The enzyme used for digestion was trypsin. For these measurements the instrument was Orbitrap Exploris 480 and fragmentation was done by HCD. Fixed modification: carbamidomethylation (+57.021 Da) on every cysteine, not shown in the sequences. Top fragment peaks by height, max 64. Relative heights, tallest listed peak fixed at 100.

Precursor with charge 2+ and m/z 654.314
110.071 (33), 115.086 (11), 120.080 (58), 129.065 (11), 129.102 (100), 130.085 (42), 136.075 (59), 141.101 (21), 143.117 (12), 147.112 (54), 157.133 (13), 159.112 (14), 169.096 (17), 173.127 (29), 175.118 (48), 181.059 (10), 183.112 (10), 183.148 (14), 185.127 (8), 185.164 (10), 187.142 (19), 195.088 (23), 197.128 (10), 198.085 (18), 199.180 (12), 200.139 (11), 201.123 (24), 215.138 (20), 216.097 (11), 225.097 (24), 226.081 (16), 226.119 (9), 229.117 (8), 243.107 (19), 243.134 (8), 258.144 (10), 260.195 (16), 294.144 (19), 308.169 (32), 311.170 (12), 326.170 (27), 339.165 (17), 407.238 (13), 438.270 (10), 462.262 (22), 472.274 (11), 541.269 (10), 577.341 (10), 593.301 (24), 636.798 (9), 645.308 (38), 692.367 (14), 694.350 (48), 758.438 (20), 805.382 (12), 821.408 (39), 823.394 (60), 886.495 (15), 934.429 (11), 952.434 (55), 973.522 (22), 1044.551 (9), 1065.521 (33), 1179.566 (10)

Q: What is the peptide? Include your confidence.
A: QNLEETMSSLR
Chance of being right: 0.99

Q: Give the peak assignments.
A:
175.118: y1
225.097: b2-H2O
226.081: b2-NH3
243.107: b2
339.165: b3-NH3
462.262: y4
593.301: y5
645.308: p-H2O^2
694.350: y6
805.382: y7-H2O
823.394: y7
934.429: y8-H2O
952.434: y8
1065.521: y9
1179.566: y10

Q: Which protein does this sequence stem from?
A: Neuron navigator 1 (NAV1, Q8NEY1), residues 270 to 280; it is shared, with other genes numbering 2.

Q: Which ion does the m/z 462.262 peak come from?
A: For m/z 462.262, the assignment is y4: the last 4 residues (SSLR), charge 1+.

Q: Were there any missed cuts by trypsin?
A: No, none.

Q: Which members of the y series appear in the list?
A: y1, y4, y5, y6, y7, y8, y9 and y10.